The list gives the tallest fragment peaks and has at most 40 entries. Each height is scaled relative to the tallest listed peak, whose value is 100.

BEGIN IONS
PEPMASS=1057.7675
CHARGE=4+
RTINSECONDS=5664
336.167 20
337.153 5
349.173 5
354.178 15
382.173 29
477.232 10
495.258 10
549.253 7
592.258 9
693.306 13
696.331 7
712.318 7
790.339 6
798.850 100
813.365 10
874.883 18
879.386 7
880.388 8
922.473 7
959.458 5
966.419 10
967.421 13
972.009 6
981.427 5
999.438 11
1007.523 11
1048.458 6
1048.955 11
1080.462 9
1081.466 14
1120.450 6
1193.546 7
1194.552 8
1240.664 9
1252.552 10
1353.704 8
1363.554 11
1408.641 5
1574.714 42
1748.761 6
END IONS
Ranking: {"VLGGQERPGPGPAHPGGAAHVAPQLQPPDHGDWTYEEQFK": "60%"}
Neutral mass: 4227.041 Da
Peak assignments:
* 1748.761 = y(14)
* 874.883 = y(14)++
* 1353.704 = b(14)
* 922.473 = b(20)++
* 972.009 = b(21)++
* 1007.523 = b(22)++
* 1240.664 = b(26)++

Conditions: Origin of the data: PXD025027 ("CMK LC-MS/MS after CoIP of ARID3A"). Organism of origin: Homo sapiens. Co-immunoprecipitation of endogenous ARID3A with antibody on Protein G Dynabeads after nuclear extraction; FASP trypsin digestion; nano-LC on a µPAC C18 column with a 180 min gradient; Q Exactive data-dependent HCD top-10. Recorded for this sample: strain: CMK; health: myeloid leukemia of Down syndrome (cell line); extract: anti-ARID3A pull-down. Digestion enzyme: trypsin. The spectra come from Q Exactive HF, and fragmentation was by HCD.